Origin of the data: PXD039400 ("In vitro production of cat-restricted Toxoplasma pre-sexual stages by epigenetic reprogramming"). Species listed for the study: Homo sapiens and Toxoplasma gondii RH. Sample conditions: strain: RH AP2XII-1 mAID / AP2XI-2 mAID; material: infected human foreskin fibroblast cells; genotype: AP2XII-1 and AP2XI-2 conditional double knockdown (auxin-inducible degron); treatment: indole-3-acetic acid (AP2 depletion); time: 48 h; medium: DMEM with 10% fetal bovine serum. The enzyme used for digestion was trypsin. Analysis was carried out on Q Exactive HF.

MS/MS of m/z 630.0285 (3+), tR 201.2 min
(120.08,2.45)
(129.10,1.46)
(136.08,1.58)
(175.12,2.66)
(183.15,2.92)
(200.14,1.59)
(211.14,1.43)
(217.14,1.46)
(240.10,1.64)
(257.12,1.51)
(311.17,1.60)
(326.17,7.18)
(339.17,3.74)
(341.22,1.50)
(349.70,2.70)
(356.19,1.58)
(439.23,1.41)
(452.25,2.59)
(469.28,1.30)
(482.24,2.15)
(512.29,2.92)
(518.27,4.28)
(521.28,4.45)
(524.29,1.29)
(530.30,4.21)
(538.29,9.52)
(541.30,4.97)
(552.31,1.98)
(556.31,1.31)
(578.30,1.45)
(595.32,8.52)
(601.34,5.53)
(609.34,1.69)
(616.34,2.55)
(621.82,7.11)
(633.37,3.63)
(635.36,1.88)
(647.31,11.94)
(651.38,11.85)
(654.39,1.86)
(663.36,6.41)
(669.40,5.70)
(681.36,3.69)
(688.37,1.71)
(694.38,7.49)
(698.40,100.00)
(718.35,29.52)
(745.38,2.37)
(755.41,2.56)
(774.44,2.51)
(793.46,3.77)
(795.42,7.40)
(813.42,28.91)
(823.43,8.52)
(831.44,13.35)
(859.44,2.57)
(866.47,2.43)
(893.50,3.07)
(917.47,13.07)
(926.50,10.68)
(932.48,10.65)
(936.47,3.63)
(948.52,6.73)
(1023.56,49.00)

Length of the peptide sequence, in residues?
17 residues long.

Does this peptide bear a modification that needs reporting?
No modifications to list.

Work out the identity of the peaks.
175.12 -> y1, 183.15 -> int. LP-28, 211.14 -> int. LP, 240.10 -> b2-17, 257.12 -> b2, 326.17 -> int. PLD, 339.17 -> b3-17, 341.22 -> int. QVL, 349.70 -> y6(2+), 356.19 -> b3, 452.25 -> b4-17, 469.28 -> b4, 512.29 -> y9(2+), 530.30 -> y4, 538.29 -> b5-18, 556.31 -> b5, 601.34 -> y5, 651.38 -> b6-18, 669.40 -> b6, 681.36 -> y6-17, 698.40 -> y6, 795.42 -> y7-18, 813.42 -> y7, 926.50 -> y8, 1023.56 -> y9

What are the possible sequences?
QQVLSLPVPLDPAVQQR
Confidence: confident
Runners-up: nothing close

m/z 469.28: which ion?
Identity of m/z 469.28: b4 - the first 4 residues (QQVL), charge 1+.

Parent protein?
ubiquitinyl hydrolase 1 (BN1205_034340, A0A0F7UXW5, Toxoplasma gondii), residues 679 to 695 (shared; other genes: 1).

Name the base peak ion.
The signal at m/z 698.40 corresponds to y6, namely the last 6 residues (PAVQQR), charge 1+.